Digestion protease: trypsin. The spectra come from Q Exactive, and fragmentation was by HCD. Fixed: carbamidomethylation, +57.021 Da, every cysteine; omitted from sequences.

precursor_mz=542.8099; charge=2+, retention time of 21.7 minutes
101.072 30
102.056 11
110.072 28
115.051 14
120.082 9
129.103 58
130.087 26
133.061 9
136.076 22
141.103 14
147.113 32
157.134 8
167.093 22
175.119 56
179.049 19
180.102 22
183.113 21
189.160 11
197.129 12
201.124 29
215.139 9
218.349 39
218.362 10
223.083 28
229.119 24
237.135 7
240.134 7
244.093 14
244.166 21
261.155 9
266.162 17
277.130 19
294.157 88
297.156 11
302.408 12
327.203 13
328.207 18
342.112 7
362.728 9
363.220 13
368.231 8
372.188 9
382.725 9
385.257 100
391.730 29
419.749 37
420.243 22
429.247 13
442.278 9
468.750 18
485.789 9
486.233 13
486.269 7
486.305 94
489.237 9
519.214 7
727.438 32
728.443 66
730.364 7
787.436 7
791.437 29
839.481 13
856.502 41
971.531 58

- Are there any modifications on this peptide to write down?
  Yes. Modification(s): a diglycine remnant of ubiquitin on K4.

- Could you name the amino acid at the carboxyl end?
  Arginine (R).

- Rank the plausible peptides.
  IDQK[GG]TPLR
Chance of being right: 0.99

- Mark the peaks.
  101.072 (Imm-Q), 175.119 (y1+), 201.124 (a2+), 229.119 (b2+), 368.231 (y3-NH3+), 385.257 (y3+), 419.749 (y6-H2O++), 420.243 (y6-NH3++), 486.233 (internal-DQK[GG]), 486.269 (y7++), 486.305 (y4+), 728.443 (y5+), 839.481 (y6-NH3+), 856.502 (y6+), 971.531 (y7+)

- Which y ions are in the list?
  y1, y3, y4, y5, y6 and y7.